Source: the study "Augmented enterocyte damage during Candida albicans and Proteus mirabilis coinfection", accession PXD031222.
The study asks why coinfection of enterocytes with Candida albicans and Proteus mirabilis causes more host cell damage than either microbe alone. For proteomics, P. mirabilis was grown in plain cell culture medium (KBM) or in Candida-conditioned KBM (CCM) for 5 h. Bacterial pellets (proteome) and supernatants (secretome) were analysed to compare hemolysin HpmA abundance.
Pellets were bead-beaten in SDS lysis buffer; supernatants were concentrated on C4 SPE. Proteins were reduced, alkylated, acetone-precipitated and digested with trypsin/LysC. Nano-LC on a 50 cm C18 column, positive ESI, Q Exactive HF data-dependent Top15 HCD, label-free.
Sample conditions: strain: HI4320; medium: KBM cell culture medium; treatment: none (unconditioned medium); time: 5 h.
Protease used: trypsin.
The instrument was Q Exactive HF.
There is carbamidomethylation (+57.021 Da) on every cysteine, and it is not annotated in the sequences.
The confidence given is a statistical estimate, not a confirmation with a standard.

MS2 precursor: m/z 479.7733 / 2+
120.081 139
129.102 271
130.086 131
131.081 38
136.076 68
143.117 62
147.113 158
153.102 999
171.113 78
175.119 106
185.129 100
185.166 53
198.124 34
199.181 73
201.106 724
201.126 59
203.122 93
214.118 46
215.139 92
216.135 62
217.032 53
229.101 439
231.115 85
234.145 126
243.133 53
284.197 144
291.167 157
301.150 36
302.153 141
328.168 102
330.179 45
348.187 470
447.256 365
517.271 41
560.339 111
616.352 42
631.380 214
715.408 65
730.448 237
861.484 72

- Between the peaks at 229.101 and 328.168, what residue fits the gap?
  Difference 99.067, in line with valine (V) (residue mass 99.068).

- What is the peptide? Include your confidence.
  PMVAIVGGSK
P(correct): 99%

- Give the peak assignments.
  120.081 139 ?
129.102 271 y1-H2O
130.086 131 y1-NH3
131.081 38 ?
136.076 68 ?
143.117 62 int VA-CO
147.113 158 y1
153.102 999 ?
171.113 78 int VA
175.119 106 ?
185.129 100 int AI
185.166 53 ?
198.124 34 ?
199.181 73 ?
201.106 724 a2
201.126 59 ?
203.122 93 int MV-CO
214.118 46 int VGG
215.139 92 ?
216.135 62 y2-H2O
217.032 53 ?
229.101 439 b2
231.115 85 int MV
234.145 126 y2
243.133 53 ?
284.197 144 int VAI
291.167 157 y3
301.150 36 int VGGS
302.153 141 int MVA
328.168 102 b3
330.179 45 y4-H2O
348.187 470 y4
447.256 365 y5
517.271 41 ?
560.339 111 y6
616.352 42 ?
631.380 214 y7
715.408 65 ?
730.448 237 y8
861.484 72 y9

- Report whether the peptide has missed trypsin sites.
  Count: 0.